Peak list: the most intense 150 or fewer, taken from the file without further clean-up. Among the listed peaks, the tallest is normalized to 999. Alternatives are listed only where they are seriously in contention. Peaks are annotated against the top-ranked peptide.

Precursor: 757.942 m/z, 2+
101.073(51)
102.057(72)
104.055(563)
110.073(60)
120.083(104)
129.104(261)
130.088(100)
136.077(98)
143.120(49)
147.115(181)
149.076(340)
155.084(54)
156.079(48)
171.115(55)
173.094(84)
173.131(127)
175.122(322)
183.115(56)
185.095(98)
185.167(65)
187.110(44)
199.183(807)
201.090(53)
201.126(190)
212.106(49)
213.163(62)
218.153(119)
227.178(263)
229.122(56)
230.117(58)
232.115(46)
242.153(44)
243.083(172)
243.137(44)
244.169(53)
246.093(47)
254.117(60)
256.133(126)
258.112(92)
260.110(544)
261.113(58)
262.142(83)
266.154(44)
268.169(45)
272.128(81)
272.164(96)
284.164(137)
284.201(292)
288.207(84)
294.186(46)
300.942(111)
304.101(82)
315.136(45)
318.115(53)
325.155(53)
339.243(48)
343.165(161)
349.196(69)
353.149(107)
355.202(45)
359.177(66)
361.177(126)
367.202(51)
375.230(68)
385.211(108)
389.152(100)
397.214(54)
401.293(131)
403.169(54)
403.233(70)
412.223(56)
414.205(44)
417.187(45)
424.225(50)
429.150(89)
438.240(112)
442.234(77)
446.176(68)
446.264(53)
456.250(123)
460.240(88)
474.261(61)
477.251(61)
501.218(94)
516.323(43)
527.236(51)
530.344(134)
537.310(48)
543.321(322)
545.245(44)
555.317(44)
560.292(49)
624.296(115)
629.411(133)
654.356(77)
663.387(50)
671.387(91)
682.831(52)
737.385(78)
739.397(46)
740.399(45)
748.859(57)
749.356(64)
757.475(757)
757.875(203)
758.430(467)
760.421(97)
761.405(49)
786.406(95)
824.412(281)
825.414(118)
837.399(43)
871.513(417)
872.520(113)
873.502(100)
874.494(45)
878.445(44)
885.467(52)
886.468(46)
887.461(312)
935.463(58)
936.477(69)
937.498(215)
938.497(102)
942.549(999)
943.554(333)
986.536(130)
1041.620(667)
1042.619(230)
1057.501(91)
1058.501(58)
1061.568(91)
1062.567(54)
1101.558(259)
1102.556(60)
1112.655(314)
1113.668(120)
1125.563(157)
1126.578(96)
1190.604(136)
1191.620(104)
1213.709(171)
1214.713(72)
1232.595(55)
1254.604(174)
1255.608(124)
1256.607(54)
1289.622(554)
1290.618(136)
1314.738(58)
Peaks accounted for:
m/z 175.12: y1
m/z 288.21: y2
m/z 401.29: y3
m/z 530.34: y4
m/z 629.41: y5
m/z 871.51: y7
m/z 942.55: y8
m/z 1041.62: y9
m/z 1112.66: y10
m/z 1213.71: y11
m/z 201.13: b2
m/z 474.26: b5
m/z 183.12: b2-18
m/z 284.16: b3-18
m/z 385.21: b4-18
m/z 456.25: b5-18
m/z 555.32: b6-18
m/z 173.13: a2
m/z 242.15: AVA internal
m/z 272.16: TAV internal
m/z 361.18: STTA internal
m/z 101.07: imm(Q)
m/z 102.06: imm(E)
m/z 872.52: y7 isotope
m/z 943.55: y8 isotope
m/z 1042.62: y9 isotope
m/z 1214.71: y11 isotope
Hits:
1. LSTTAVANQVELIR - high, 99%
Modified residues: none
Calculated mass: 1513.8464 Da
Matched intensity: 27%
Backbone bonds with an ion: 11 of 13
Precursor neutral mass: 1513.869 Da
Residues the ladder does not order: L1-S2, N8-Q9
Probably co-isolated: IIGMDVTDQPALDK/2 at m/z 758.40, with y1 147.12, b2 227.18, y2 262.14, b3 284.20, y3 375.23, y4 446.26, y5 543.32, y7 786.41, y8 887.46, y10 1101.56, y11 1232.60, y12 1289.62

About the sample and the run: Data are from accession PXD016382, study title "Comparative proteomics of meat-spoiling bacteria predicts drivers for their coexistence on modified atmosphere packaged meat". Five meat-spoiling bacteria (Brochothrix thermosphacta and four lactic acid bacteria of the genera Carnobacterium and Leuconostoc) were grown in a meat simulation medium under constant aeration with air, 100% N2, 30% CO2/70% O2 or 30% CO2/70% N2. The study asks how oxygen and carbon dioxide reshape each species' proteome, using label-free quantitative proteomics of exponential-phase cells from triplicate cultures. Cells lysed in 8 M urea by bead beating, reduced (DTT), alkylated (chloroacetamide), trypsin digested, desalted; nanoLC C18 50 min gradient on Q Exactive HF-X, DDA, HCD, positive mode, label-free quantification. Experimental condition: material: bacterial cells; medium: meat simulation medium; time: exponential growth phase. Proteins were proteolysed with trypsin. Fragmentation was carried out by HCD, with Q Exactive HF-X as the instrument.